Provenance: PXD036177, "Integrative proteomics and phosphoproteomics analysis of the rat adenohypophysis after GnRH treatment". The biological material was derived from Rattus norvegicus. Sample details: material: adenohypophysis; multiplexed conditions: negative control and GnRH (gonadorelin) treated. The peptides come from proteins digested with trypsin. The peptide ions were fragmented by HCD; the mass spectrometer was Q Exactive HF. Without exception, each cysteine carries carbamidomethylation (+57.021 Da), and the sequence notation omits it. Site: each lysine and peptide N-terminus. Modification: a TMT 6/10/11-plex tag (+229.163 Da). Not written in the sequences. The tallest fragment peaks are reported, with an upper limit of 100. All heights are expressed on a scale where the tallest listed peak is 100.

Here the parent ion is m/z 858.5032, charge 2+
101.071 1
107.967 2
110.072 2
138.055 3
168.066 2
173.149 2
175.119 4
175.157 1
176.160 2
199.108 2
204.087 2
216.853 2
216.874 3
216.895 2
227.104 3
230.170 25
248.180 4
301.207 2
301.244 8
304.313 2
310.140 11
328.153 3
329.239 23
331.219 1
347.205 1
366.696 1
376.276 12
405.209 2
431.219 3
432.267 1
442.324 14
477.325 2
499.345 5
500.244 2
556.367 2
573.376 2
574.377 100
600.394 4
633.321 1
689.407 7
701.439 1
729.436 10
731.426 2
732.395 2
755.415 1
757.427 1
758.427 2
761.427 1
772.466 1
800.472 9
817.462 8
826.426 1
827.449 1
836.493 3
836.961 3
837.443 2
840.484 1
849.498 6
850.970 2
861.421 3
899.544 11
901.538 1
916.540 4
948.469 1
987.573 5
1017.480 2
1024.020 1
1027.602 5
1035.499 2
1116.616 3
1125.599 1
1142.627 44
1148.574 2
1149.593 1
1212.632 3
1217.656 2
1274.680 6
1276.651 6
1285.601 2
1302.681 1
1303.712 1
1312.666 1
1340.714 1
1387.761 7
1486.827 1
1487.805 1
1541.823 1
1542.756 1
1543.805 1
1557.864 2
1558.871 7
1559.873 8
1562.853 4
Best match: VLGTEAVQDPTK
Estimated confidence: high
PTMs: only the fixed ones | Elemental formula: C70[13C]8H132N16[15N]2O24 | Bond coverage: 11 of 11 | Neutral mass: 1714.992 Da | Stretches of unproven order: none
Peak assignments: 376.28 is y(1); 477.33 is y(2); 574.38 is y(3); 689.41 is y(4); 817.46 is y(5); 916.54 is y(6); 987.57 is y(7); 1116.62 is y(8); 1217.66 is y(9); 1274.68 is y(10); 1387.76 is y(11); 329.24 is b(1); 442.32 is b(2); 499.35 is b(3); 600.39 is b(4); 729.44 is b(5); 800.47 is b(6); 899.54 is b(7); 1027.60 is b(8); 1142.63 is b(9); 556.37 is y(3)-H2O; 1125.60 is b(9)-NH3; 301.24 is a(1); 701.44 is a(5); 849.50 is precursor-H2O++; 199.11 is int(PT); 101.07 is Q immonium; 230.17 is intact tag